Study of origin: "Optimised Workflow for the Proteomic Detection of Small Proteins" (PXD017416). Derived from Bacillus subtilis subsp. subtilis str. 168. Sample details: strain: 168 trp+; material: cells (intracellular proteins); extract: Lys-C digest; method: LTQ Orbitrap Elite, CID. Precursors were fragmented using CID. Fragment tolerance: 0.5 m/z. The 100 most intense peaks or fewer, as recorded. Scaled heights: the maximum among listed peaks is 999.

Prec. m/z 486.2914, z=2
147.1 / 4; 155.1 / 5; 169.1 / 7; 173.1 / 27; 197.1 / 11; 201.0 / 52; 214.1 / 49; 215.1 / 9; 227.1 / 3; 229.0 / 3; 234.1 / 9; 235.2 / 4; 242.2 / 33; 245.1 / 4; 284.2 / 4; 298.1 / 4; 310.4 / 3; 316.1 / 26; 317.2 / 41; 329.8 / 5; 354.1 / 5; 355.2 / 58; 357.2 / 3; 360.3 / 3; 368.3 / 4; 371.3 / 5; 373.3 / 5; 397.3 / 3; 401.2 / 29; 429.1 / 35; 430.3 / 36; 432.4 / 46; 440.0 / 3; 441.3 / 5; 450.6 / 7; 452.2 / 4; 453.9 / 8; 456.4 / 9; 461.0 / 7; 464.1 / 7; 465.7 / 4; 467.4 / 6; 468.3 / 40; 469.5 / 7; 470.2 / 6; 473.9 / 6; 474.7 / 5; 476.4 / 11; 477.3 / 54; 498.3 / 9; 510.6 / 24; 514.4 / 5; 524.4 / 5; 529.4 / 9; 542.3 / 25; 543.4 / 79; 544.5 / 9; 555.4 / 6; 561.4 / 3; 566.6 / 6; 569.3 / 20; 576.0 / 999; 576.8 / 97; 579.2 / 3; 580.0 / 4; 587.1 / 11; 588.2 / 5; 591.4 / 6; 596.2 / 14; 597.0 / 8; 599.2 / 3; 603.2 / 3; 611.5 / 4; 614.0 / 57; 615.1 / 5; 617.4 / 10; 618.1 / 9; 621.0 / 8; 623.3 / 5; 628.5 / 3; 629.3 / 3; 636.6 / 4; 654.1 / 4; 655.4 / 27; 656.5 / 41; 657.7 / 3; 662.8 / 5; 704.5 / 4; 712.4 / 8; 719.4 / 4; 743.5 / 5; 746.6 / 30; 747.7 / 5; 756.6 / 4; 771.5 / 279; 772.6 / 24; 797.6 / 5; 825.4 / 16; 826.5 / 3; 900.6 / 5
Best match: AEDIIIGLK, confident
Modified residues: none; Chemical formula: C44H78N10O14; Calculated monoisotopic mass: 970.5699 Da; Error: -1.7 ppm; Intensity explained: 31%; Order taken from the database: A1-E2, G7-K9
Peak identities: 317.2 is y3; 430.3 is y4; 543.4 is y5; 656.5 is y6; 771.5 is y7; 201.0 is b2; 316.1 is b3; 429.1 is b4; 542.3 is b5; 655.4 is b6; 242.2 is y2-H2O; 173.1 is a2; 401.2 is a4; 477.3 is prec-H2O 2+; 544.5 is y5 13C; 657.7 is y6 13C; 772.6 is y7 13C